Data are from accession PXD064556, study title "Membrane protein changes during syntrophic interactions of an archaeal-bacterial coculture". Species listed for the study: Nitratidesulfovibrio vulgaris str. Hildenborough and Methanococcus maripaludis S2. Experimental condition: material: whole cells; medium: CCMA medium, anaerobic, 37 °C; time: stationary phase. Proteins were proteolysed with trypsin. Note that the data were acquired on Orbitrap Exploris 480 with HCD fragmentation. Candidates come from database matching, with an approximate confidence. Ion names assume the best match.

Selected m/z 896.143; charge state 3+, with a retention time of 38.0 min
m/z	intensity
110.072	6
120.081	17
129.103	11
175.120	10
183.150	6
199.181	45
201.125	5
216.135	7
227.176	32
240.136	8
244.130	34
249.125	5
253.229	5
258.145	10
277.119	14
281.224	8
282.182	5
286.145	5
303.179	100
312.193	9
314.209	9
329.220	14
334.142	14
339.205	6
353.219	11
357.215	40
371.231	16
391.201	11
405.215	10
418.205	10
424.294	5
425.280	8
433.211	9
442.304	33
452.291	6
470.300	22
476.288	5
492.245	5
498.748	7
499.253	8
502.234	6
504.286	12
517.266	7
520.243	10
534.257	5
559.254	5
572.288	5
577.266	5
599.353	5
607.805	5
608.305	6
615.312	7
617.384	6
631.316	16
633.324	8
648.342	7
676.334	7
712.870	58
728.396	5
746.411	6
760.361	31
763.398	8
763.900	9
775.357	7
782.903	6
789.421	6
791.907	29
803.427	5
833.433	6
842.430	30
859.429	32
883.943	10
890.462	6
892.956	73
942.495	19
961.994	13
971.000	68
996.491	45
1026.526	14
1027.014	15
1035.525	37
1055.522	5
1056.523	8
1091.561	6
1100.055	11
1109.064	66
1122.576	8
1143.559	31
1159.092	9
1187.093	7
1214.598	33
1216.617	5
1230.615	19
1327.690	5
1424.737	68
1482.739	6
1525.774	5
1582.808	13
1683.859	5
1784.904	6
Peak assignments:
175.12	y1 +R
303.18	y2 +Q
418.21	y3 +D
631.32	y5 +NV
760.36	y6 +E
859.43	y7 +V
996.49	y8 +H
498.75	y8++
1143.56	y9 +F
572.29	y9++
1214.60	y10 +A
607.81	y10++
1327.69	y11 +I
1424.74	y12 +P
712.87	y12++
1525.77	y13 +T
763.40	y13++
1582.81	y14 +G
791.91	y14++
1683.86	y15 +T
842.43	y15++
1784.90	y16 +T
892.96	y16++
942.50	y17++ +V
971.00	y18++ +G
1035.53	y19++ +E
1109.06	y20++ +F
1187.09	y22++ +GV
1230.62	y23++ +S
227.18	b2 +LL
314.21	b3 +S
371.23	b4 +G
470.30	b5 +V
746.41	b7 +FE
803.43	b8 +G
782.90	y14-H2O++
833.43	y15-H2O++
883.94	y16-H2O++
961.99	y18-H2O++
1026.53	y19-H2O++
1027.01	y19-NH3++
1100.06	y20-H2O++
353.22	b4-H2O
452.29	b5-H2O
599.35	b6-H2O
728.40	b7-H2O
199.18	a2
442.30	a5
890.46	p-NH3+++
201.13	int LS
240.14	int LSG-H2O
244.13	int SGV
249.13	int FE-CO
258.15	int LSG
277.12	int FE
282.18	int PIA
312.19	int TPI
334.14	int FEG
357.22	int LSGV
391.20	int SGVF
433.21	int GVFE
110.07	H immonium
120.08	F immonium
499.25	y8++ M+1
608.31	y10++ M+1
763.90	y13++ M+1
Peptide: LLSGVFEGVTTGTPIAFHVENVDQR, very high
Chemical formula: C120H188N32O38 | Calculated mass: 2685.3762 Da | Bonds covered: 22 of 24 | Protein: Chorismate synthase (aroC, Q72DN5) | Residues: 67-91 | Protein's organism: Nitratidesulfovibrio vulgaris | Measured neutral mass: 2685.407 Da | Residues the ladder does not order: N21-V22